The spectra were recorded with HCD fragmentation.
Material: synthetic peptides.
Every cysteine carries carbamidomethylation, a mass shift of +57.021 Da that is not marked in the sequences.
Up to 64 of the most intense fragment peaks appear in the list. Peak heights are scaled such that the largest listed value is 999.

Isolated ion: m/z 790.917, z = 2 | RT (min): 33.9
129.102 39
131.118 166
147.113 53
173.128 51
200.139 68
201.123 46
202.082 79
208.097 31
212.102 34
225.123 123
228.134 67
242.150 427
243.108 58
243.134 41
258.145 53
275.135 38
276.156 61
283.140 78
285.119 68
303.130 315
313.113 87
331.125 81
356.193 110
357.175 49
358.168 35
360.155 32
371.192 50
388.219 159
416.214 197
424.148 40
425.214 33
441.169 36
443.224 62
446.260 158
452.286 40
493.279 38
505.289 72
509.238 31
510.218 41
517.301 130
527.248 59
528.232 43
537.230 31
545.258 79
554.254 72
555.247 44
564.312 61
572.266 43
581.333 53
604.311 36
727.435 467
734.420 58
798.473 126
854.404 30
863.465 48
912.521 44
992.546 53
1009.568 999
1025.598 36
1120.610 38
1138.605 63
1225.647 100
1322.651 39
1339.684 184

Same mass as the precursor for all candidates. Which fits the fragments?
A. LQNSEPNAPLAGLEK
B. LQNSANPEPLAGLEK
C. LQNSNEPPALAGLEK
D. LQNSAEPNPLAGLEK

LQNSEPNAPLAGLEK, listed as A.

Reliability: very strong
Annotation:
  147.113 y1
  276.156 y2
  446.260 y4
  517.301 y5
  727.435 y7
  798.473 y8
  912.521 y9
  1009.568 y10
  505.289 y10++
  1138.605 y11
  1225.647 y12
  1339.684 y13
  242.150 b2
  356.193 b3
  443.224 b4
  572.266 b5
  854.404 b8
  129.102 y1-H2O
  258.145 y2-H2O
  992.546 y10-NH3
  1120.610 y11-H2O
  1322.651 y13-NH3
  225.123 b2-NH3
  425.214 b4-H2O
  554.254 b5-H2O
  555.247 b5-NH3
  202.082 internal NS
  212.102 internal PN
  243.108 internal QN
  243.134 internal LE
  283.140 internal PNA
  313.113 internal NSE-H2O
  331.125 internal NSE
  371.192 internal AGLE
  452.286 internal PLAGL
  493.279 internal PNAPL
  564.312 internal PNAPLA
  581.333 internal PLAGLE